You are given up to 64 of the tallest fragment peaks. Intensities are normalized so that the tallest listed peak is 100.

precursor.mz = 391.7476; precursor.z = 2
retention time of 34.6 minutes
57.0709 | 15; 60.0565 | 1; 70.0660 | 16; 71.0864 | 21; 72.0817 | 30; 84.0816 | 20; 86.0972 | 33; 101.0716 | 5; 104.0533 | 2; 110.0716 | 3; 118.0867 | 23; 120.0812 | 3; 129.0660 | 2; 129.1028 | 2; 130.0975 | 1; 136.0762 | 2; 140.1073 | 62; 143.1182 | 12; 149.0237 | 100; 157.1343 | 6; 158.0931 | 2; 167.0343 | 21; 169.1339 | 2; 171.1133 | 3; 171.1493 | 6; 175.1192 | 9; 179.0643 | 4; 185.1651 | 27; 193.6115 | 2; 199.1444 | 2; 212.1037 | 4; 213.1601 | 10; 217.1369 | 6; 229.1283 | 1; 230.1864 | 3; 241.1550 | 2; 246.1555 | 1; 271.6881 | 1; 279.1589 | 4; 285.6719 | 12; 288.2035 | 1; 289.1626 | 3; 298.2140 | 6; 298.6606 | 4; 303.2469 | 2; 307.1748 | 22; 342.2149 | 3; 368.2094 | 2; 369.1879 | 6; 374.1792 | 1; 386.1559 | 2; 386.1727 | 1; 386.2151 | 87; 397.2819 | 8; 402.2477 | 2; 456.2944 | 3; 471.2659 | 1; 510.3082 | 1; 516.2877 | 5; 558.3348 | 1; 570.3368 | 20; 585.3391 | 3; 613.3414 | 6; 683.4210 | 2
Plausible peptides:
#1 VLK(prop)PGGR (0.90)
PTMs: propionylation on K3
Elemental formula: C35H63N11O9
Calculated monoisotopic mass: 781.4810 Da
Mass error: -0.5 ppm
Explained intensity: 41%
Bond coverage: 5 of 6
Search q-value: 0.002
Source protein: 2-methoxy-6-polyprenyl-1,4-benzoquinol methylase, mitochondrial (COQ5, Q5HYK3)
Residues: 235-241
Labelled peaks:
386.2151,y(4)
86.0972,imm(L/I)
72.0817,imm(V)
185.1651,a(2)
570.3368,y(5)
70.0660,imm(P)
285.6719,y(5)++
213.1601,b(2)
175.1192,y(1)
397.2819,b(3)
369.1879,y(4)-NH3
298.2140,int LK(prop)
212.1037,int PGG
342.2149,y(6)++
289.1626,y(3)
683.4210,y(6)
193.6115,y(4)++
158.0931,y(1)-NH3

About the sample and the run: The analysed material came from Homo sapiens. Sample details: strain: U2OS; material: cells (histone gel bands from total extract). The proteins were cleaved with trypsin. The fragmentation method was HCD, and the measurements were made on Q Exactive HF.